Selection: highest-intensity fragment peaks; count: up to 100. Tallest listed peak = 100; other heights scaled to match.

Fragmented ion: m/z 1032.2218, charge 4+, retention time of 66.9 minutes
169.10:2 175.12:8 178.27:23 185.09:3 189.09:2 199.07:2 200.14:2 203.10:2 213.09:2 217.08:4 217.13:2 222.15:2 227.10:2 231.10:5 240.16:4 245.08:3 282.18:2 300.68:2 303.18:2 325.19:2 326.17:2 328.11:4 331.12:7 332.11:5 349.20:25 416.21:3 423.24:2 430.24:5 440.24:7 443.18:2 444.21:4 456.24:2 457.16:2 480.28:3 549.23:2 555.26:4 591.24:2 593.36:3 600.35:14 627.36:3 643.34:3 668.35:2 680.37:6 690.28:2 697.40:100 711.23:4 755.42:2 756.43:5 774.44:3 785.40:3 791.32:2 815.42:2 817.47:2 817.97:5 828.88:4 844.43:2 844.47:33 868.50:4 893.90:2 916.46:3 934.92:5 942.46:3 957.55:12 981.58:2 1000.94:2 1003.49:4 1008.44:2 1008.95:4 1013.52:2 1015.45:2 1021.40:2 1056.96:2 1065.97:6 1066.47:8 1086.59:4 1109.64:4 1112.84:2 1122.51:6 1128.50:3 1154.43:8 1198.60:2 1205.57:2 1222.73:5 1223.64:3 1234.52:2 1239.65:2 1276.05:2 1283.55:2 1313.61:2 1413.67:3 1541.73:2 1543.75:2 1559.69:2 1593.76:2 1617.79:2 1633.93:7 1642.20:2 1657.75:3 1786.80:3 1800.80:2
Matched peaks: {"y1": 175.12, "int PS": 185.09, "a2": 189.09, "b2-H2O": 199.07, "int TT": 203.10, "int DP": 213.09, "b2": 217.08, "int ET": 231.10, "int ED": 245.08, "y5++": 300.68, "int PNL": 325.19, "b3": 331.12, "y6++": 349.20, "a4": 416.21, "b4": 444.21, "y5": 600.35, "y6-NH3": 680.37, "b6": 690.28, "y6": 697.40, "b7": 791.32, "y7": 844.47, "y8": 957.55, "y17-H2O++": 1013.52, "b9-H2O": 1021.40, "y9": 1086.59, "b10": 1154.43, "b23++": 1283.55}
Best hit: SENLMDTTM[+15.9949]DPPSSM[+15.9949]NDALREVVEDETELFPPNLTR, favoured, 70%; alternatively SENLM[+15.9949]DTTMDPPSSM[+15.9949]NDALREVVEDETELFPPNLTR, outside chance, 15%
Source protein: DNA replication licensing factor MCM7 (MCM7, P38132); Position in protein: 163-198; Protein's organism: Saccharomyces cerevisiae; Observed mass: 4124.858 Da

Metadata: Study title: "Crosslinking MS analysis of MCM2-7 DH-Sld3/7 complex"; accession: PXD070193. This sample is of Saccharomyces cerevisiae origin. Sample details: run type: fraction series; material: purified MCM2-7 double hexamer-Sld3/Sld7 protein complex; treatment: BS3 crosslinking; dose: 5 mM BS3; extract: tryptic peptides, size exclusion enriched crosslinked peptides; fraction: SEC fraction 5. Digest: trypsin. Instrument for these spectra: Orbitrap Fusion Lumos.